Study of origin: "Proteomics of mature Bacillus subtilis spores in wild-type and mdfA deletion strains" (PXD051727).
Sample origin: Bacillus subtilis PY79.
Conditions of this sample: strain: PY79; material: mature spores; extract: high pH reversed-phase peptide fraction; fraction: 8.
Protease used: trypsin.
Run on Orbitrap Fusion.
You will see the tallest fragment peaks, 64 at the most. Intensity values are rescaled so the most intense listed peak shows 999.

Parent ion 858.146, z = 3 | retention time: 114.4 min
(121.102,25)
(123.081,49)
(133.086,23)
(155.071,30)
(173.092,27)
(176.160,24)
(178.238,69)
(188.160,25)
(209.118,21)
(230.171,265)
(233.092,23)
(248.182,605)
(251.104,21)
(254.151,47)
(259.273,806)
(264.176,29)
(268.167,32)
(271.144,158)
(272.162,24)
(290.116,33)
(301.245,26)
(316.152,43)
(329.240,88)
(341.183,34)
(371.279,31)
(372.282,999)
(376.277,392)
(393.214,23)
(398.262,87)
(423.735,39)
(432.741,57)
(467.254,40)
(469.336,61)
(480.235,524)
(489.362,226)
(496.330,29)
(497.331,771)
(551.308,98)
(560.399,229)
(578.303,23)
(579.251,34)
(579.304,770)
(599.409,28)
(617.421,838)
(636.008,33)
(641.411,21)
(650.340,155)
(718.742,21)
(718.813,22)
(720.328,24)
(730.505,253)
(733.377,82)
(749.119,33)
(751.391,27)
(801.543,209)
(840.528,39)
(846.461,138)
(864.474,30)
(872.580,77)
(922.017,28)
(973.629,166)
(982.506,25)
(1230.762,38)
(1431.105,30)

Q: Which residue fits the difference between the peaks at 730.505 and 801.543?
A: The spacing of 71.038 matches alanine (A), whose residue mass is 71.037.

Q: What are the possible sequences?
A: (tmt)-VC(triox)VATLSDIYSGITAAIGALK(tmt), 0.90

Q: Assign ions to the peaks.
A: {"173.092": "int. AT", "230.171": "cleaved tag", "233.092": "int. YS-18", "251.104": "int. YS", "254.151": "int. VAT-18", "272.162": "int. VAT", "301.245": "a1", "316.152": "int. LSD", "329.240": "b1", "376.277": "y1", "480.235": "b2", "489.362": "y2", "551.308": "a3", "560.399": "y3", "579.304": "b3", "599.409": "y4-18", "617.421": "y4", "650.340": "b4", "730.505": "y5", "733.377": "b5-18", "751.391": "b5", "801.543": "y6", "846.461": "b6-18", "864.474": "b6", "872.580": "y7", "973.629": "y8", "1230.762": "y11"}